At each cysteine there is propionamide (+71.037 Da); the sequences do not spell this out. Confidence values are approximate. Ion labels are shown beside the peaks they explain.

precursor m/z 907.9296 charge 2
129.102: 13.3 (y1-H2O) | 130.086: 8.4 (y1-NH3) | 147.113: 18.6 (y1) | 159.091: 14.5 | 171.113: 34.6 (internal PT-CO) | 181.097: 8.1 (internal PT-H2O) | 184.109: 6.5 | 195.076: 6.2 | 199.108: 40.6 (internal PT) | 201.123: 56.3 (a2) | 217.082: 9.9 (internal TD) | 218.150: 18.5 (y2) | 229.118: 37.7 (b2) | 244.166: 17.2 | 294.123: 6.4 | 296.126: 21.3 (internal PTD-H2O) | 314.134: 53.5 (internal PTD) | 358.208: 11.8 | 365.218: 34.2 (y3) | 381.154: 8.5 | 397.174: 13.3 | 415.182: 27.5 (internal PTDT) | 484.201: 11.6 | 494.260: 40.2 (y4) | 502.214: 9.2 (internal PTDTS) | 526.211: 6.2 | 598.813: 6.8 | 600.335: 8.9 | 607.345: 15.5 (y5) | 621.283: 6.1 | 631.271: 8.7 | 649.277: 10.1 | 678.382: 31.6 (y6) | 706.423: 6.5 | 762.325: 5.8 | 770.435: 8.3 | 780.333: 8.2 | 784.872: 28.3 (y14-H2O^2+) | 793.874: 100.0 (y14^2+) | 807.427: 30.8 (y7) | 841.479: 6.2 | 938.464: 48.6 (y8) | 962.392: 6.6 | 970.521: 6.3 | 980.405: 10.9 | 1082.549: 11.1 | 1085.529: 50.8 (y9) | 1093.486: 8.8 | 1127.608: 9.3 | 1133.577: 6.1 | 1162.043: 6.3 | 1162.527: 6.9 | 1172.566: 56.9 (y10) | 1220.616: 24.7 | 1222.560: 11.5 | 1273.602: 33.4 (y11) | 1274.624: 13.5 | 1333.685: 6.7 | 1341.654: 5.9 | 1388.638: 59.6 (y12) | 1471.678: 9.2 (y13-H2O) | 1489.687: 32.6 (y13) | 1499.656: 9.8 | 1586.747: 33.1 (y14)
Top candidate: VEPTDTSFMEAIEFAK
ID confidence: 99%
Mods: none | Error: +0.1 ppm | Intensity explained: 75% | Bond coverage: 14 of 15 | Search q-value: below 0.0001 | Protein's organism: Bos taurus | Measured neutral mass: 1813.845 Da | Stretches of unproven order: V1-E2
Probably co-isolated: NPWSM(ox)DENLM(ox)HISYEAGILENPK (3+), giving y2 244.166, y3 358.208, y5 600.335, y7 770.435, y8 841.479, y9 970.521, y10 1133.577, y11 1220.616

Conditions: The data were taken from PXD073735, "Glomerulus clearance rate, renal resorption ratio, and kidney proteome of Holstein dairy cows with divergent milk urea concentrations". The sample is from Bos taurus. Experimental condition: strain: German Holstein; material: kidney cortex and medulla; medium: total mixed ration, 15% crude protein. Protease for the digest: trypsin. These spectra were measured on Q Exactive HF.